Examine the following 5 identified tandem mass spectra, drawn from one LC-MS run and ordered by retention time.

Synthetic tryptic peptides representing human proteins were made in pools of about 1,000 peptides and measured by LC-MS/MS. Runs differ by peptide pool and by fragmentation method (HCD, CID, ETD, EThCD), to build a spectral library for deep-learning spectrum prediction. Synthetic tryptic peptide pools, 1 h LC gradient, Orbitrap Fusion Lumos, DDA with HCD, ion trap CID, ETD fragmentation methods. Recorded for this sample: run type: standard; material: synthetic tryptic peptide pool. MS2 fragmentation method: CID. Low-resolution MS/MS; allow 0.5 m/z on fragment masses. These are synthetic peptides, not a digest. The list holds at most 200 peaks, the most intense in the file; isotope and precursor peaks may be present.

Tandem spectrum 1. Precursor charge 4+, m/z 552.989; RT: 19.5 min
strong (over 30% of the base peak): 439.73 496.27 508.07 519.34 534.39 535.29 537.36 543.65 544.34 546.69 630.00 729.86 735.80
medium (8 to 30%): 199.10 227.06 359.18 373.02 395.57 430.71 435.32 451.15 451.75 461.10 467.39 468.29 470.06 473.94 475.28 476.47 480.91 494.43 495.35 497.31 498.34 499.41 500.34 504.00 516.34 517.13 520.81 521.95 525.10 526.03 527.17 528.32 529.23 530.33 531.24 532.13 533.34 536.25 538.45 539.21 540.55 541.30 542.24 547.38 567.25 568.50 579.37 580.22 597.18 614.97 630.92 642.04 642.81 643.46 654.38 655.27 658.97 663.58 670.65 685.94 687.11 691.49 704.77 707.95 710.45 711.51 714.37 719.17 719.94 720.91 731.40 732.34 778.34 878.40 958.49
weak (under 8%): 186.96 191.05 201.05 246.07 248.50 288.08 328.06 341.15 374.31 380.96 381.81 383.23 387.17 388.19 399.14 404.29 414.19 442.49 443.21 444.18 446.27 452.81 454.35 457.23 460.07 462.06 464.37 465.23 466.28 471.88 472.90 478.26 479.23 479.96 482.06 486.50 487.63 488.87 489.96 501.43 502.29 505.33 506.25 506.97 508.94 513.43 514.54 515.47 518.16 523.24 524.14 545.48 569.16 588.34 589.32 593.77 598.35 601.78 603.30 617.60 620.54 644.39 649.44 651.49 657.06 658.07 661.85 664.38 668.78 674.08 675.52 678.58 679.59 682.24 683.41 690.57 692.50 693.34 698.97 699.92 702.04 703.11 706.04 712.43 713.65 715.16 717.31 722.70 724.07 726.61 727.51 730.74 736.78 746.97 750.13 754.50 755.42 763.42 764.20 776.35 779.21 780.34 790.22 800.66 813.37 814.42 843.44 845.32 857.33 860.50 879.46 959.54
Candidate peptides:
* PC[Carbamidomethyl]RC[Carbamidomethyl]SEC[Carbamidomethyl]GEGFSQSAHLAR (confidence 99%)
What each peak is: 359.18 y3, 496.27 y4, 567.25 y5, 654.38 y6, 537.36 y10^2, 710.45 y13^2, 414.19 b3, 790.22 b6, 597.18 b10^2, 714.37 b12^2, 778.34 b13^2, 497.31 y4 13C, 655.27 y6 13C

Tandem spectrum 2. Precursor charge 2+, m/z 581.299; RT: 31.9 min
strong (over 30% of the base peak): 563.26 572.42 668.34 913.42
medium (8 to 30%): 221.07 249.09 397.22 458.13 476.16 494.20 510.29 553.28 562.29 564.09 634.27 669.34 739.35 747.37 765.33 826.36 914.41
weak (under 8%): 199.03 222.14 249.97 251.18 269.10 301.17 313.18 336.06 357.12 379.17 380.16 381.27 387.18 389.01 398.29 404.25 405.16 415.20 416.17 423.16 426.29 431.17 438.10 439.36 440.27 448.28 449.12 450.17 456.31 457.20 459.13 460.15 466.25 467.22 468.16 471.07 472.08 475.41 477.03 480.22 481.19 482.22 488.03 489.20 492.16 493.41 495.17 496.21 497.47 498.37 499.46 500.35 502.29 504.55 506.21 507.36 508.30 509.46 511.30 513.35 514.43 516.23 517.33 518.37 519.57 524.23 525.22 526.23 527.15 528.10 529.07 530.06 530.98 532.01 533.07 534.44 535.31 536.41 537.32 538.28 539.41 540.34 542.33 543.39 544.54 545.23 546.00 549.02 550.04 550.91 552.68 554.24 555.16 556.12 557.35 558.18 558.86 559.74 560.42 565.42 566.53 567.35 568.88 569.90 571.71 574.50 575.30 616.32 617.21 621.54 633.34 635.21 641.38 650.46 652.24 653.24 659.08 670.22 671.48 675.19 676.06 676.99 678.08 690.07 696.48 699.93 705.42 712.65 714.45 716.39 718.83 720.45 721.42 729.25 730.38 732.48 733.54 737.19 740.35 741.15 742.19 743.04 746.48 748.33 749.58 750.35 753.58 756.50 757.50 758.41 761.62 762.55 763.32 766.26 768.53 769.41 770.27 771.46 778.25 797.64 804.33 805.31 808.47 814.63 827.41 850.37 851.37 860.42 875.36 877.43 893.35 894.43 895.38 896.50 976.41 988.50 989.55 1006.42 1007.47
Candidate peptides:
* TFSSASALQIH (confidence 99%)
What each peak is: 269.10 y2, 397.22 y3, 510.29 y4, 668.34 y6, 739.35 y7, 826.36 y8, 913.42 y9, 249.09 b2, 336.06 b3, 423.16 b4, 494.20 b5, 652.24 b7, 765.33 b8, 893.35 b9, 1006.42 b10, 379.17 y3-H2O, 380.16 y3-NH3, 895.38 y9-H2O, 405.16 b4-H2O, 476.16 b5-H2O, 563.26 b6-H2O, 634.27 b7-H2O, 747.37 b8-H2O, 875.36 b9-H2O, 988.50 b10-H2O, 221.07 a2, 572.42 precursor-H2O^2, 381.27 y3-NH3 13C, 398.29 y3 13C, 477.03 b5-H2O 13C, 495.17 b5 13C, 511.30 y4 13C, 564.09 b6-H2O 13C, 635.21 b7-H2O 13C, 653.24 b7 13C, 669.34 y6 13C, 740.35 y7 13C, 748.33 b8-H2O 13C, 766.26 b8 13C, 827.41 y8 13C, 894.43 b9 13C, 896.50 y9-H2O 13C, 914.41 y9 13C, 989.55 b10-H2O 13C, 1007.47 b10 13C

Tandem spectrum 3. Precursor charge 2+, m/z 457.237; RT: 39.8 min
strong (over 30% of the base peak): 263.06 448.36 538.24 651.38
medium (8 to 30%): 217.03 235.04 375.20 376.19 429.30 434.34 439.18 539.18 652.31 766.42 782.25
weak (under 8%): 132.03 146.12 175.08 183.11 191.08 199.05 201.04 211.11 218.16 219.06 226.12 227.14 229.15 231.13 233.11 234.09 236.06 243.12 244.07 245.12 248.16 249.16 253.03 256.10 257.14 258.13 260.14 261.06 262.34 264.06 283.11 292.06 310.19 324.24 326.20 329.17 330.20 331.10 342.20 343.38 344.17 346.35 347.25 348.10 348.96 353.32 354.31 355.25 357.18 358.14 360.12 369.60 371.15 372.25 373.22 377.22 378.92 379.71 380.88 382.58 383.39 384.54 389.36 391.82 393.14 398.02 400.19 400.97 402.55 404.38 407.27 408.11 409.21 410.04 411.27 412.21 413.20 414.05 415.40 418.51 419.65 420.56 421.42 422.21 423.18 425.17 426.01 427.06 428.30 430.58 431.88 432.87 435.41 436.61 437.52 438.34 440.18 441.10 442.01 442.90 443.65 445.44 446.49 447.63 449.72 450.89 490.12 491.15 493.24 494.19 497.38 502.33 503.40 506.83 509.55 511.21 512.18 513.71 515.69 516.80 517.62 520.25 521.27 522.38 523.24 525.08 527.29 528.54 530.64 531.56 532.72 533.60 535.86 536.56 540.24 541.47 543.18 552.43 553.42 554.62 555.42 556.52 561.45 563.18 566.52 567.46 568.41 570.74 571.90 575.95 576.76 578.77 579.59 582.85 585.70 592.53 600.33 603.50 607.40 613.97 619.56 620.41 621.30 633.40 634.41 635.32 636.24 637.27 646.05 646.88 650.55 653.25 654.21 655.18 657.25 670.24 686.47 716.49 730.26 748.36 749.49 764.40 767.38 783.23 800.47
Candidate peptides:
* FDIYDKL (confidence 99%)
What each peak is: 260.14 y2, 375.20 y3, 538.24 y4, 651.38 y5, 326.20 y5^2, 766.42 y6, 263.06 b2, 376.19 b3, 654.21 b5, 782.25 b6, 520.25 y4-H2O, 235.04 a2, 348.10 a3, 511.21 a4, 448.36 precursor-H2O^2, 377.22 b3 13C, 521.27 y4-H2O 13C, 652.31 y5 13C, 655.18 b5 13C, 767.38 y6 13C, 783.23 b6 13C

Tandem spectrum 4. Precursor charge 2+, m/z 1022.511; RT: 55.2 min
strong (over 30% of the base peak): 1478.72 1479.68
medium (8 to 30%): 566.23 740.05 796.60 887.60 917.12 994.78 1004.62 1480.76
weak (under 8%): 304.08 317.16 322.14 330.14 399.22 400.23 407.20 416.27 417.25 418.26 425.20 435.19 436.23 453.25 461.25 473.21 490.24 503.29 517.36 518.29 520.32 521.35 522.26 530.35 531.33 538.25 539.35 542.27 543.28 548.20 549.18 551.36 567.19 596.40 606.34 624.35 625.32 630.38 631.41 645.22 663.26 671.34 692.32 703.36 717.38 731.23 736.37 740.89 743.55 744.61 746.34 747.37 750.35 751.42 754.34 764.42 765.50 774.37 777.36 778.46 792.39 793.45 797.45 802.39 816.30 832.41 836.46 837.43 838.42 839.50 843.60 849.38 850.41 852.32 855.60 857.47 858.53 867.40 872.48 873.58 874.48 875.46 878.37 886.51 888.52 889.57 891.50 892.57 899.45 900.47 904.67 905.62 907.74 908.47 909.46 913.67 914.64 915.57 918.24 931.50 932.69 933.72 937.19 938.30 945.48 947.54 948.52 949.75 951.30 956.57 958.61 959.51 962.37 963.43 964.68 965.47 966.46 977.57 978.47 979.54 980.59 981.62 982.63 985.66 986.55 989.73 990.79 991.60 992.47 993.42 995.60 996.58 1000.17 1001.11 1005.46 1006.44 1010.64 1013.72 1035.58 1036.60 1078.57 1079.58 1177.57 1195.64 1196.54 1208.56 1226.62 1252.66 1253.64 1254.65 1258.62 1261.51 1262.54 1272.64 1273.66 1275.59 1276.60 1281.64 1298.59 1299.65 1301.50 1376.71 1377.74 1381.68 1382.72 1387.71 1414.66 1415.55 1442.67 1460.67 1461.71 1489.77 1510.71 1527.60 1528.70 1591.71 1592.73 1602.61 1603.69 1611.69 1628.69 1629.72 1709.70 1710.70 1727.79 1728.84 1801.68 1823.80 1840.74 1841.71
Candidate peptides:
* MSSFLPEGGCYELLTVIGK (confidence 99%)
What each peak is: 517.36 y5, 743.55 y7, 872.48 y8, 1195.64 y11, 1252.66 y12, 1381.68 y13, 1478.72 y14, 740.05 y14^2, 1591.71 y15, 796.60 y15^2, 566.23 b5, 792.39 b7, 1527.60 b14, 1628.69 b15, 855.60 y8-NH3, 435.19 b4-H2O, 548.20 b5-H2O, 1709.70 b16-H2O, 538.25 a5, 436.23 b4-H2O 13C, 518.29 y5 13C, 549.18 b5-H2O 13C, 567.19 b5 13C, 744.61 y7 13C, 793.45 b7 13C, 1196.54 y11 13C, 1253.64 y12 13C, 1382.72 y13 13C, 1479.68 y14 13C, 1528.70 b14 13C, 1592.73 y15 13C, 1629.72 b15 13C, 1710.70 b16-H2O 13C

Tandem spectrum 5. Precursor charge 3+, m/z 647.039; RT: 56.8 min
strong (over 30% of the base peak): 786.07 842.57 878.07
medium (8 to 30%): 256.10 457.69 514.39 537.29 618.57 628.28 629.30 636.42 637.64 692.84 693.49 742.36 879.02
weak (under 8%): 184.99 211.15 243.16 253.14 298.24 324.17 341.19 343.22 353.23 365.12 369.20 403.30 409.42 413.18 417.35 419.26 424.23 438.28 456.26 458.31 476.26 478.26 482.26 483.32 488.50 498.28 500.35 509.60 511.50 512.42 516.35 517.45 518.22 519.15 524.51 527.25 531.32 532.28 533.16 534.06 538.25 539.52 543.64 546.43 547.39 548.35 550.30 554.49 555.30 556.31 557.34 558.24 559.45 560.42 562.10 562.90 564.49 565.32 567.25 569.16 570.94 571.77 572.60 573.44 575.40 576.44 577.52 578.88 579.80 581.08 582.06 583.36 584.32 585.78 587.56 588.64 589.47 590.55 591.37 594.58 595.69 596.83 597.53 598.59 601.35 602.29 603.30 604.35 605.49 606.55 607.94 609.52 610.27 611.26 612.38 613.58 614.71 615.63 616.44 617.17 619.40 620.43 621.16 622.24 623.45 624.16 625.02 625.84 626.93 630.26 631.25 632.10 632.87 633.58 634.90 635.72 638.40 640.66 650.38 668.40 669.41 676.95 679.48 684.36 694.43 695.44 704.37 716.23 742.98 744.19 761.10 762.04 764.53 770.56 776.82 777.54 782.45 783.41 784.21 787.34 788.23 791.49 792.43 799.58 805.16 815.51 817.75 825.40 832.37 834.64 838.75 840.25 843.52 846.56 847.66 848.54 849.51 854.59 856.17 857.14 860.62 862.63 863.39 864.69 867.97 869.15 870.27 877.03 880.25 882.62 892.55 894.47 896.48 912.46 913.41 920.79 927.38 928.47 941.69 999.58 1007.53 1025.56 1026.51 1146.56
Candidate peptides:
* ALAISVLDELPRELFPR (confidence 99%)
What each peak is: 419.26 y3, 457.69 y7^2, 514.39 y8^2, 578.88 y9^2, 636.42 y10^2, 692.84 y11^2, 742.36 y12^2, 786.07 y13^2, 842.57 y14^2, 878.07 y15^2, 256.10 b3, 369.20 b4, 456.26 b5, 555.30 b6, 668.40 b7, 912.46 b9, 1025.56 b10, 761.10 b14^2, 537.29 b6-H2O, 538.25 b6-H2O 13C, 669.41 b7 13C, 913.41 b9 13C, 1026.51 b10 13C